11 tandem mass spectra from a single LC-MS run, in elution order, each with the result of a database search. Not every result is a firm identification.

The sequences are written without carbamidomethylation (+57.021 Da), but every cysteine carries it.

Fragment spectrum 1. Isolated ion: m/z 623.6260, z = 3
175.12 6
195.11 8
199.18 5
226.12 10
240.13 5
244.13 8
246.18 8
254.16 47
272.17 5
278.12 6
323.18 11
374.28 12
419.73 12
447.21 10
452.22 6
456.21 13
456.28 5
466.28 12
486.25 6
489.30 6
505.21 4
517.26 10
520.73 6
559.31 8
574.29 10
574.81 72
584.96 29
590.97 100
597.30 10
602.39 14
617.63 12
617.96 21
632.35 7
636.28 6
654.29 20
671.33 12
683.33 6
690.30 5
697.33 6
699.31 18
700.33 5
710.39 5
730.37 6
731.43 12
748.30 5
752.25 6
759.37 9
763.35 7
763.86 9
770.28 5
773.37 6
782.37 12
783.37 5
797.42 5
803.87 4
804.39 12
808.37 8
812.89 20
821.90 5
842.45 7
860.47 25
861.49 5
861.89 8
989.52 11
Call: RPS(+79.97)ESDKEEELDKVK
Estimated probability: 80%
Competing matches: RPSES(+79.97)DKEEELDKVK, probability 15%
Source protein: A-kinase anchor protein 12 (Akap12, Q9WTQ5); Protein positions: 611-625; Organism: Mus musculus; Neutral mass: 1867.856 Da
Peak identities for the leading candidate: 246.18 (y2), 374.28 (y3), 489.30 (y4), 602.39 (y5), 731.43 (y6), 860.47 (y7), 989.52 (y8), 559.31 (y9++), 808.37 (y13++), 254.16 (b2), 752.25 (b6), 505.21 (b8++), 748.30 (b12++), 861.89 (b14++), 842.45 (y7-H2O), 486.25 (y8-H2O++), 759.37 (y13-H3PO4++), 323.18 (b3-H3PO4), 452.22 (b4-H3PO4), 654.29 (b6-H3PO4), 782.37 (b7-H3PO4), 456.21 (b8-H3PO4++), 520.73 (b9-H3PO4++), 699.31 (b12-H3PO4++), 763.35 (b13-H3PO4++), 812.89 (b14-H3PO4++), 590.97 (prec-H3PO4+++), 617.63 (prec-H2O+++), 617.96 (prec-NH3+++), 244.13 (internal-DK), 456.28 (internal-LDKV)

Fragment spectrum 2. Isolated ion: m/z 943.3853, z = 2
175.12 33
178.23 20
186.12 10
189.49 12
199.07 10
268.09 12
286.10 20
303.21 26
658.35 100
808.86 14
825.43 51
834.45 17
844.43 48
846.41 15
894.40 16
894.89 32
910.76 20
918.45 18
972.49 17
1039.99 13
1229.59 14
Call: TAS(+79.97)DSDEQQWPEEKR
Estimated probability: 40%
Competing matches: TASDS(+79.97)DEQQWPEEKR, probability 25%; T(+79.97)ASDSDEQQWPEEKR, probability 25%
Source protein: Sister chromatid cohesion protein PDS5 homolog B (Pds5b, Q4VA53); Protein positions: 1253-1267; Organism: Mus musculus; Neutral mass: 1884.756 Da
Peak identities for the leading candidate: 175.12 (y1), 303.21 (y2), 658.35 (y5), 844.43 (y6), 972.49 (y7), 1229.59 (y9)

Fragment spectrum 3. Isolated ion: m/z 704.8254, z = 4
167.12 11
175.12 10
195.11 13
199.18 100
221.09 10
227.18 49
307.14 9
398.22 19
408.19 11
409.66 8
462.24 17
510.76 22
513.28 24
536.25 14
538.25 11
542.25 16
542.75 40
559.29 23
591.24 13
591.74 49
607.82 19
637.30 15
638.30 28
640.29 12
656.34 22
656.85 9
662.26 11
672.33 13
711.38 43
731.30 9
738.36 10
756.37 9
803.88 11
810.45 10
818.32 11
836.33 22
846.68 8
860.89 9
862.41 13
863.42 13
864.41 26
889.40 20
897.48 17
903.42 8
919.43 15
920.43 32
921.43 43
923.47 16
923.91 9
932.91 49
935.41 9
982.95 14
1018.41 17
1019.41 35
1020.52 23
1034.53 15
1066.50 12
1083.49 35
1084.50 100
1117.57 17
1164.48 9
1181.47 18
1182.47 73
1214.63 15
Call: HS(+79.97)YPGSHPAEPPAPPPPPPTHEGLGGR
Estimated probability: 35%
Competing matches: HSY(+79.97)PGSHPAEPPAPPPPPPTHEGLGGR, probability 20%; other, probability 45%
Neutral mass: 2815.272 Da
Peak identities for the leading candidate: 175.12 (y1), 923.47 (y9), 462.24 (y9++), 1020.52 (y10), 510.76 (y10++), 1117.57 (y11), 559.29 (y11++), 1214.63 (y12), 607.82 (y12++), 656.34 (y13++)

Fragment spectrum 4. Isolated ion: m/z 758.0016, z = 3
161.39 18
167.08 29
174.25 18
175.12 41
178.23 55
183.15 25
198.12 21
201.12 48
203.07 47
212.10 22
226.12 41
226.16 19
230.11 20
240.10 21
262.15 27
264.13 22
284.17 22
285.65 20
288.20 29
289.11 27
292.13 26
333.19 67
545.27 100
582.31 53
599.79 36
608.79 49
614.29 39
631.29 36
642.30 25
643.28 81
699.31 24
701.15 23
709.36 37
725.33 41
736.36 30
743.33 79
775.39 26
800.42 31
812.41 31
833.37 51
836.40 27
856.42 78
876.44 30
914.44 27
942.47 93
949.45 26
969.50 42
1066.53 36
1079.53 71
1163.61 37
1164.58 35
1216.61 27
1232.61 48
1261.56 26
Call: SDSQQAVKS(+79.97)PPLLES(+79.97)PDASR
Estimated probability: 65%
Competing matches: SDS(+79.97)QQAVKSPPLLES(+79.97)PDASR, probability 30%
Source protein: Sorting nexin-17 (Snx17, Q8BVL3); Protein positions: 407-426; Organism: Mus musculus; Neutral mass: 2270.983 Da
Peak identities for the leading candidate: 175.12 (y1), 262.15 (y2), 333.19 (y3), 545.27 (y5), 1261.56 (y11), 631.29 (y11++), 203.07 (b2), 264.13 (y5-H2O++), 614.29 (y6-H3PO4), 743.33 (y7-H3PO4), 856.42 (y8-H3PO4), 969.50 (y9-H3PO4), 1163.61 (y11-H3PO4), 582.31 (y11-H3PO4++), 699.31 (b7-NH3)

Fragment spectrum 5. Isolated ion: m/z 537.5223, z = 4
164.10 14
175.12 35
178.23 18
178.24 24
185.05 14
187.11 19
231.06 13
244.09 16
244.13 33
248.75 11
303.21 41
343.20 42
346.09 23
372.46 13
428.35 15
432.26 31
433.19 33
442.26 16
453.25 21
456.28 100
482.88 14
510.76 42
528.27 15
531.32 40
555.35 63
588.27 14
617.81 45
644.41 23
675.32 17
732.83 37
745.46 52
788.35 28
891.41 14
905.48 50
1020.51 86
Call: KDVIVQDDDVDCTLVEKR
Estimated probability: 99%
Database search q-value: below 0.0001; Source protein: Protein kinase C gamma type (Prkcg, P63318); Protein positions: 384-401; Organism: Mus musculus; Neutral mass: 2146.060 Da
Peak identities: 175.12 (y1), 303.21 (y2), 432.26 (y3), 531.32 (y4), 644.41 (y5), 745.46 (y6), 905.48 (y7), 453.25 (y7++), 1020.51 (y8), 510.76 (y8++), 617.81 (y10++), 675.32 (y11++), 732.83 (y12++), 244.13 (b2), 343.20 (b3), 456.28 (b4), 555.35 (b5), 788.35 (y13-NH3++), 231.06 (internal-DD), 244.09 (internal-QD), 346.09 (internal-DDD)

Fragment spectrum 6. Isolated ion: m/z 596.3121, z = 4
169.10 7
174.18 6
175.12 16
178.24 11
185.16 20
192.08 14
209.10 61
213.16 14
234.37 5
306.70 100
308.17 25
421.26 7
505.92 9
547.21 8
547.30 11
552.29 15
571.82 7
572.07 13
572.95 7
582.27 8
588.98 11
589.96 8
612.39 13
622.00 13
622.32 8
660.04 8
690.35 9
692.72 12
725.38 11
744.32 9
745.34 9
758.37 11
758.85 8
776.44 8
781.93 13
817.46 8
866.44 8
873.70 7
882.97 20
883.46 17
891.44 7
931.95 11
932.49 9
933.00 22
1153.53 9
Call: AHVIVMAAT(+79.97)NRPNSIDPALRR
Estimated probability: 50%
Competing matches: AHVIVMAATNRPNS(+79.97)IDPALRR, probability 40%
Source protein: Transitional endoplasmic reticulum ATPase (Vcp, Q01853); Protein positions: 339-359; Organism: Mus musculus; Neutral mass: 2381.219 Da
Peak identities for the leading candidate: 175.12 (y1), 612.39 (y5), 306.70 (y5++), 866.44 (y15++), 931.95 (y16++), 725.38 (y19+++), 209.10 (b2), 308.17 (b3), 421.26 (b4), 781.93 (y14-H3PO4++), 817.46 (y15-H3PO4++), 882.97 (y16-H3PO4++), 932.49 (y17-H3PO4++), 571.82 (prec-H3PO4++++), 169.10 (internal-PA), 185.16 (internal-VI-CO), 213.16 (internal-VI), 572.07 (prec-H3PO4++++ isotope)

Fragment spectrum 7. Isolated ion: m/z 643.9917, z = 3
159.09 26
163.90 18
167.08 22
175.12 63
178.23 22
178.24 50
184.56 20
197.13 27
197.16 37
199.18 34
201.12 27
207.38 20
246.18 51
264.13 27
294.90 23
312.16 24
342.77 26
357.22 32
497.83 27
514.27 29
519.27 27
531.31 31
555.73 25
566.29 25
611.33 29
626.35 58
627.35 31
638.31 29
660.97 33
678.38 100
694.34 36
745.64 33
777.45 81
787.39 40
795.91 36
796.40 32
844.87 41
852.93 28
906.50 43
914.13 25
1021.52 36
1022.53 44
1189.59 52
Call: KIDASKS(+79.97)VDEVFGEVVK
Estimated probability: 75%
Competing matches: KIDAS(+79.97)KSVDEVFGEVVK, probability 20%
Source protein: UMP-CMP kinase (Cmpk1, Q9DBP5); Protein positions: 174-190; Organism: Mus musculus; Neutral mass: 1928.953 Da
Peak identities for the leading candidate: 246.18 (y2), 531.31 (y5), 678.38 (y6), 777.45 (y7), 906.50 (y8), 1021.52 (y9), 787.39 (y14++), 357.22 (b3), 1189.59 (y11-H3PO4), 795.91 (y15-H3PO4++), 626.35 (b6-NH3), 611.33 (prec-H3PO4+++), 638.31 (prec-NH3+++), 1022.53 (y9 isotope)

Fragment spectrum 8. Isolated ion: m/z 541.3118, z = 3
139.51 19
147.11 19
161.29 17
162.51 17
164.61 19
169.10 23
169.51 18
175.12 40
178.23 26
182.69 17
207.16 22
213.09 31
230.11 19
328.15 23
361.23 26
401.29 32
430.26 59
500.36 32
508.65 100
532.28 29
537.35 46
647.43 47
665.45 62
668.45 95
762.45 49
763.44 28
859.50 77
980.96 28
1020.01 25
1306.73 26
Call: VVRS(+79.97)LKPDFVLIR
Estimated probability: 99%
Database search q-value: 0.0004; Source protein: Synapsin-1 (Syn1, O88935); Protein positions: 174-186; Organism: Mus musculus; Neutral mass: 1620.914 Da
Peak identities: 175.12 (y1), 401.29 (y3), 500.36 (y4), 647.43 (y5), 762.45 (y6), 859.50 (y7), 430.26 (y7++), 537.35 (b5-H3PO4), 665.45 (b6-H3PO4), 508.65 (prec-H3PO4+++), 213.09 (internal-PD)

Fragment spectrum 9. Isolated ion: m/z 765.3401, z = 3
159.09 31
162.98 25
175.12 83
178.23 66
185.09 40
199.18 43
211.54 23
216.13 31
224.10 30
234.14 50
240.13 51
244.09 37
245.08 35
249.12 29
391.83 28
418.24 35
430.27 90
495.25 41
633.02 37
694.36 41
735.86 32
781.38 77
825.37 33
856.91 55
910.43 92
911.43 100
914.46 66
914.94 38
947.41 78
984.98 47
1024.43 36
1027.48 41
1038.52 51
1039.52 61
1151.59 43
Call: GLS(+79.97)EDTTEETLKESFEGSVR
Estimated probability: 80%
Competing matches: GLSEDT(+79.97)TEETLKESFEGSVR, probability 5%; GLSEDTT(+79.97)EETLKESFEGSVR, probability 5%
Source protein: Nucleolin (Ncl, P09405); Protein positions: 575-594; Organism: Mus musculus; Neutral mass: 2292.998 Da
Peak identities for the leading candidate: 175.12 (y1), 418.24 (y4), 694.36 (y6), 781.38 (y7), 910.43 (y8), 1038.52 (y9), 1151.59 (y10), 856.91 (y15++), 240.13 (b3-H3PO4), 825.37 (b15-H3PO4++), 1039.52 (y9 isotope)

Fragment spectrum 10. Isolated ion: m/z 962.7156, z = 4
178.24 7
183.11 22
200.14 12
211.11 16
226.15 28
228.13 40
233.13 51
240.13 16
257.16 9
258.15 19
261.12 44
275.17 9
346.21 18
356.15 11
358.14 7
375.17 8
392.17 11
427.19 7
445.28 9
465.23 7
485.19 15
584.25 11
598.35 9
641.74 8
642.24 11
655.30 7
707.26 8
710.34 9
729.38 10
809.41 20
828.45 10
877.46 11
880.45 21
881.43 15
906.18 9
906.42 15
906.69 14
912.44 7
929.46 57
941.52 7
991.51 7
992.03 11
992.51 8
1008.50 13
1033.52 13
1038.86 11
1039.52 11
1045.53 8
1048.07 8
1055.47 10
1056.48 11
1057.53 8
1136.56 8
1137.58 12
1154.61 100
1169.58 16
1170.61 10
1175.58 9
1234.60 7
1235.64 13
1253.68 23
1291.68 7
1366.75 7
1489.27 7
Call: INPYMSS(+79.97)PCHIEMILTEKEQIVPKPEEEVAQK
Estimated probability: 65%
Competing matches: INPYMS(+79.97)SPCHIEMILTEKEQIVPKPEEEVAQK, probability 15%; INPY(+79.97)MSSPCHIEMILTEKEQIVPKPEEEVAQK, probability 5%
Neutral mass: 3846.833 Da
Peak identities for the leading candidate: 275.17 (y2), 346.21 (y3), 445.28 (y4), 929.46 (y8), 465.23 (y8++), 1154.61 (y10), 1253.68 (y11), 1366.75 (y12), 1048.07 (y18++), 992.51 (y25+++), 228.13 (b2), 257.16 (y2-H2O), 258.15 (y2-NH3), 912.44 (y8-NH3), 1137.58 (y10-NH3), 211.11 (b2-NH3), 200.14 (a2), 226.15 (internal-PK), 233.13 (internal-PY-CO), 261.12 (internal-PY), 356.15 (internal-PEE), 375.17 (internal-NPY), 392.17 (internal-PYM), 485.19 (internal-PEEE), 584.25 (internal-PEEEV), 655.30 (internal-PEEEVA), 710.34 (internal-PKPEEE)

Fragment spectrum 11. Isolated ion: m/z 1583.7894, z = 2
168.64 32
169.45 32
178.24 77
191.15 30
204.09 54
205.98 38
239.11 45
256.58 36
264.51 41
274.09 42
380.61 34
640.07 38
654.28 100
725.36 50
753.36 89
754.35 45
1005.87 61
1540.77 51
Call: THTQDAVPLTLGQEFSGYVQQVQYAMVR
Estimated probability: 60%
Competing matches: other, probability 40%
Neutral mass: 3165.564 Da
Peak identities: 239.11 (b2), 654.28 (b6), 753.36 (b7), 725.36 (a7)

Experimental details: Taxon: Mus musculus. The sample: strain: C57; material: sensorimotor cortex homogenate; treatment: alpha-synuclein preformed fibrils; time: 3 months post-injection; extract: phosphopeptide enrichment (PolyMAC). The digesting enzyme was trypsin. Spectra were recorded on Orbitrap Fusion Lumos using HCD fragmentation.